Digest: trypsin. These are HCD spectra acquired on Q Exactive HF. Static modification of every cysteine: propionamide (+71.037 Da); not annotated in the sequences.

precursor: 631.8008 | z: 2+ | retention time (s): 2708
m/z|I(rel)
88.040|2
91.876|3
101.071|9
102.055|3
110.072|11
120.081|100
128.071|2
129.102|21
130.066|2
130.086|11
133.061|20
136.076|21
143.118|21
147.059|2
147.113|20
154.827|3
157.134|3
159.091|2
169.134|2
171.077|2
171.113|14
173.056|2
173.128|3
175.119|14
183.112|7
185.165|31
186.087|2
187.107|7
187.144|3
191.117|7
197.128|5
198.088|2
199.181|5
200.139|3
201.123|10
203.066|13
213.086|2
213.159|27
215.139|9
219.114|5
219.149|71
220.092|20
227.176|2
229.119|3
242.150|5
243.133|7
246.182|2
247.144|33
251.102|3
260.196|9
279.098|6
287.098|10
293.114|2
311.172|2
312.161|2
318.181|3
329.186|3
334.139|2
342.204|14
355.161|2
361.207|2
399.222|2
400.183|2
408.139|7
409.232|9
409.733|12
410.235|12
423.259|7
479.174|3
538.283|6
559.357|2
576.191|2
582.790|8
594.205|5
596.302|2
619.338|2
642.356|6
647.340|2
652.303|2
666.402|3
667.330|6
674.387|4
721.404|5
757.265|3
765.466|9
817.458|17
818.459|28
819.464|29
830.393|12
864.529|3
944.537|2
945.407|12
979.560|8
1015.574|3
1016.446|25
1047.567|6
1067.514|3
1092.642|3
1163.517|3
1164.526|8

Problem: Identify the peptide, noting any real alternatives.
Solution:
- VFADYEDYIK 98%

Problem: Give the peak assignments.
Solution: {"F immonium": 120.081, "a2": 219.149, "b2": 247.144, "y8": 1016.446, "Y immonium": 136.076, "y1-H2O": 129.102, "y1": 147.113, "y6": 830.393, "y7": 945.407, "y1-NH3": 130.086, "y2": 260.196, "y3": 423.259, "int DYE": 408.139, "y4": 538.283, "y5": 667.330, "y9": 1163.517, "E immonium": 102.055, "int ADYE": 479.174, "b3": 318.181, "D immonium": 88.040, "int FAD": 334.139}